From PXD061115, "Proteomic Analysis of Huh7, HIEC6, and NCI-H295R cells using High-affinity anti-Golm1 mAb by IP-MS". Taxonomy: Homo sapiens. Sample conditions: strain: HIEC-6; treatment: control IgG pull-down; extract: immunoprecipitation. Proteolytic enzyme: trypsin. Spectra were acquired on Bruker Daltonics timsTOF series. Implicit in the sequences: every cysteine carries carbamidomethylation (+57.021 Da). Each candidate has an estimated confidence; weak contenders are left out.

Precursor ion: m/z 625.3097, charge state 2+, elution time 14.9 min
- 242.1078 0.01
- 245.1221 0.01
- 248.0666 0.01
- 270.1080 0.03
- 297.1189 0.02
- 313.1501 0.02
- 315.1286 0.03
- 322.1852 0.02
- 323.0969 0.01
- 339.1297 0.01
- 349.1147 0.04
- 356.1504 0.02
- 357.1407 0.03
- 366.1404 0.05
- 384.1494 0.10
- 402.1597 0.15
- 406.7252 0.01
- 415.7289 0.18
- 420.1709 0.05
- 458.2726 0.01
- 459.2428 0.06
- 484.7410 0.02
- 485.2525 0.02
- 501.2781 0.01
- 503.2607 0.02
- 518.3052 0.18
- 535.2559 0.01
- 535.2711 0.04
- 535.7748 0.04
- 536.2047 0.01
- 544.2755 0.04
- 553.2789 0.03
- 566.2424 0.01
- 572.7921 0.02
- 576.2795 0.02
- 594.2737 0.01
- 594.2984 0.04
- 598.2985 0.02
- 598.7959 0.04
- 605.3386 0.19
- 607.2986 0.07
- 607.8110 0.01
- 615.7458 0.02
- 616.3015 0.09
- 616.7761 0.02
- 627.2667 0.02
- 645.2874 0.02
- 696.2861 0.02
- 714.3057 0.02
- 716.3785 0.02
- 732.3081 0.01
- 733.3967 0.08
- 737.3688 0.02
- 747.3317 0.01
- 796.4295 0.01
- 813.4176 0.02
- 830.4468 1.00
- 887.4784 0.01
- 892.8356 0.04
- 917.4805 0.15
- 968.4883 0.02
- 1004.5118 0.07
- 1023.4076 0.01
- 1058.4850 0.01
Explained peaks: y2 +FR 322.1852, y4 +PV 518.3052, y5 +S 605.3386, y6 +Q 733.3967, y7 +P 830.4468, y7++ 415.7289, y8 +S 917.4805, y8++ 459.2428, y9 +S 1004.5118, y10++ +T 553.2789, b5 420.1709, b7 +PQ 645.2874, b8 +S 732.3081, y4-NH3 501.2781, y6-NH3 716.3785, y7-NH3 813.4176, y7-H2O++ 406.7252, y10-H2O++ 544.2755, y11-H2O++ 572.7921, b4-H2O 315.1286, b5-H2O 402.1597, b7-H2O 627.2667, b8-H2O 714.3057, b11-NH3 1058.4850, precursor-H2O++ 616.3015, int(SPQ) 313.1501
Putative IDs:
1. SGTSSPQSPVFR, 0.99
PTMs: none
Formula: C53H84N16O19
Share of listed intensity explained: 73%
Bonds covered: 8 of 11
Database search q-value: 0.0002
From protein: Actin filament-associated protein 1 (AFAP1, Q8N556)
Location: 661-672
Neutral mass: 1248.605 Da